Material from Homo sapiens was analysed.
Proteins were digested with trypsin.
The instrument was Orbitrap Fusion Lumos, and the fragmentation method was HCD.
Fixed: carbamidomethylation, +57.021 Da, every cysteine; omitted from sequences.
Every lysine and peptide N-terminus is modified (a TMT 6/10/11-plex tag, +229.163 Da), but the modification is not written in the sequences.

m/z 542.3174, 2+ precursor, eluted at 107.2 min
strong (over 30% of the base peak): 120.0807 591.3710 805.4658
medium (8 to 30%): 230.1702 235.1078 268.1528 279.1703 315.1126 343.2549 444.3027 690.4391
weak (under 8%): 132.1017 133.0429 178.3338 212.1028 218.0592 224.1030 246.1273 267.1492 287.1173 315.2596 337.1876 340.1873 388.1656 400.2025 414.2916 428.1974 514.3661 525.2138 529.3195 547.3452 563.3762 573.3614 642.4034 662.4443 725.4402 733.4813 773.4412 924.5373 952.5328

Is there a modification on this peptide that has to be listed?
The answer is no.

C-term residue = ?
That is leucine or isoleucine (L/I).

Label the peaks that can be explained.
y1 (132.10) | y2 (279.17) | b1 (343.25) | b2 (444.30) | b3 (591.37) | b4 (690.44) | b5 (805.47) | b6 (952.53) | b3-H2O (573.36) | a1 (315.26) | a3 (563.38) | a4 (662.44) | a6 (924.54) | Imm-F (120.08) | cleaved tag (230.17)

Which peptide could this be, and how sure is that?
LTFVDFL - 0.90

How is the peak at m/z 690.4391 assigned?
m/z 690.4391 is labelled b4, which refers to the first 4 residues (LTFV), charge 1+.